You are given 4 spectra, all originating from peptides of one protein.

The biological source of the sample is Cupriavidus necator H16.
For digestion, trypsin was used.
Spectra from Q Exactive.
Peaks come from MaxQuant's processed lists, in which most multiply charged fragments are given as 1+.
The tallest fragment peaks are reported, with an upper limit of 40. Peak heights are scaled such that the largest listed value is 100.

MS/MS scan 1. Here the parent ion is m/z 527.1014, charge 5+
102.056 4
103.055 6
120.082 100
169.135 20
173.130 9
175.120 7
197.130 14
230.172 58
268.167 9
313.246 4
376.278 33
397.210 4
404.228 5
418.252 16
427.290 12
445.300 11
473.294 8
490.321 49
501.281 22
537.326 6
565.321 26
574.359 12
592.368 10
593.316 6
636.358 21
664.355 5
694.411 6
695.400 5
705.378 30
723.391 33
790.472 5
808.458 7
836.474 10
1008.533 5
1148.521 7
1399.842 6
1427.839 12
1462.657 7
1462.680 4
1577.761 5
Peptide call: (tmt)-STFASLFSK(tmt)PVAENGFNK(tmt) - almost certain
Matched peaks:
- imm F, 120.082
- cleaved tag, 230.172
- y2, 490.321
- b5, 723.391
- y1, 376.278
- b5-H2O, 705.378
- b3, 565.321
- b4, 636.358
- int(PV-CO), 169.135
- b2, 418.252
- int(PV), 197.130
- b9, 1427.839
- int(SK(tmt)-H2O), 427.290
- int(FSK(tmt)-H2O), 574.359
- int(SK(tmt)), 445.300
- b6, 836.474
- int(FSK(tmt)), 592.368
- int(PVA), 268.167
- y2-NH3, 473.294
- y5, 808.458
- y4, 694.411
- a3, 537.326
- a9, 1399.842
- y7, 1008.533
- a5, 695.400
- int(PVAE), 397.210
- imm E, 102.056

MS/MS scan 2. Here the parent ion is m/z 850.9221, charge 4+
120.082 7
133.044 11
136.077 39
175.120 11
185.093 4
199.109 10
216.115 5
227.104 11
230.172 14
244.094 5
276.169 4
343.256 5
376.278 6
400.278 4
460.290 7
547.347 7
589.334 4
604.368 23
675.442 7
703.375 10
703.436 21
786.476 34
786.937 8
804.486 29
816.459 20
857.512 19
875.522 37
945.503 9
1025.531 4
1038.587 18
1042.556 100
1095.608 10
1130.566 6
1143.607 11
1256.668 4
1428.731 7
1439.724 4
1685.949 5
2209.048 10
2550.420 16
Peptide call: (tmt)-LGFGVTAYGC(cam)TTC(cam)IGNAGDLTPELNEAITR - almost certain
Matched peaks:
- y9, 1042.556
- imm Y, 136.077
- b7, 875.522
- b6-H2O, 786.476
- b6, 804.486
- b4, 604.368
- b5, 703.436
- y7, 816.459
- b7-H2O, 857.512
- b8, 1038.587
- cleaved tag, 230.172
- y1, 175.120
- int(PE), 227.104
- y10, 1143.607
- imm C(cam), 133.044
- y6, 703.375
- b9, 1095.608
- int(TP), 199.109
- y8, 945.503
- y4, 460.290
- b3, 547.347
- a5, 675.442
- imm F, 120.082
- y13, 1428.731
- int(NE), 244.094
- b1, 343.256
- y9-NH3, 1025.531
- y5, 589.334
- b12-H2O, 1439.724
- b2, 400.278
- y2, 276.169

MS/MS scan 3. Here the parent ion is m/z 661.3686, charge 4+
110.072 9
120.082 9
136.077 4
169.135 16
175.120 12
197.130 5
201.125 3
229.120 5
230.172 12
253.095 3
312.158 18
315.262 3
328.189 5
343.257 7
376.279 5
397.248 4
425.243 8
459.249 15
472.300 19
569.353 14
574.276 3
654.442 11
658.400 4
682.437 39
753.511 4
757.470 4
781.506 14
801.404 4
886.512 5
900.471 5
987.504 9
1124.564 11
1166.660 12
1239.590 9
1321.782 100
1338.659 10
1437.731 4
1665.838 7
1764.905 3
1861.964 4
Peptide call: (tmt)-IEPLVPVDLVVDHSVQVDHFR - almost certain
Matched peaks:
- b4, 682.437
- b2, 472.300
- int(PVD), 312.158
- int(VP-CO), 169.135
- y3, 459.249
- b3, 569.353
- b5, 781.506
- cleaved tag, 230.172
- y1, 175.120
- y9, 1124.564
- a4, 654.442
- y11, 1338.659
- y10, 1239.590
- imm H, 110.072
- imm F, 120.082
- y8, 987.504
- int(PVDL), 425.243
- y14, 1665.838
- b1, 343.257
- int(DL), 229.120
- int(VP), 197.130
- int(VDL), 328.189
- y7, 900.471
- y12, 1437.731
- y16, 1861.964
- y6, 801.404
- a5, 753.511
- a1, 315.262
- int(DH), 253.095
- int(DL-CO), 201.125
- y15, 1764.905
- y4, 574.276

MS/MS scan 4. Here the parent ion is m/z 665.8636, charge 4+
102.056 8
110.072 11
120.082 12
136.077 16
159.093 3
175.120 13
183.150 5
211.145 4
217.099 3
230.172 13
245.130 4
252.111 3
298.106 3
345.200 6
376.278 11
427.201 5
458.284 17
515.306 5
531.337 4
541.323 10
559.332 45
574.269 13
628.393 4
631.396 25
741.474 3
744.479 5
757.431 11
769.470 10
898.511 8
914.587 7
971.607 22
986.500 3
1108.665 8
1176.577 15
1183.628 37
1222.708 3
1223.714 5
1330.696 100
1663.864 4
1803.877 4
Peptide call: (tmt)-IDTPIEVDYYNHGGILPFVLR - almost certain
Matched peaks:
- b3, 559.332
- y5, 631.396
- y9, 971.607
- b2, 458.284
- imm Y, 136.077
- cleaved tag, 230.172
- y1, 175.120
- imm F, 120.082
- imm H, 110.072
- b5, 769.470
- b3-H2O, 541.323
- y10, 1108.665
- imm E, 102.056
- b6, 898.511
- y8, 914.587
- y6, 744.479
- int(PI-CO), 183.150
- y11 13C, 1223.714
- a3, 531.337
- int(PF), 245.130
- y14, 1663.864
- b14, 1803.877
- int(PI), 211.145
- a5, 741.474
- y11, 1222.708
- int(NH), 252.111

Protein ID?
Aconitate hydratase (acnA, Q0K8F1).

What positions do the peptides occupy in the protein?
IEPLVPVDLVVDHSVQVDHFR (118-138), STFASLFSKPVAENGFNK (389-406), LGFGVTAYGCTTCIGNAGDLTPELNEAITR (493-522), IDTPIEVDYYNHGGILPFVLR (876-896).

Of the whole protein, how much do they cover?
90 of 901 residues covered (10%).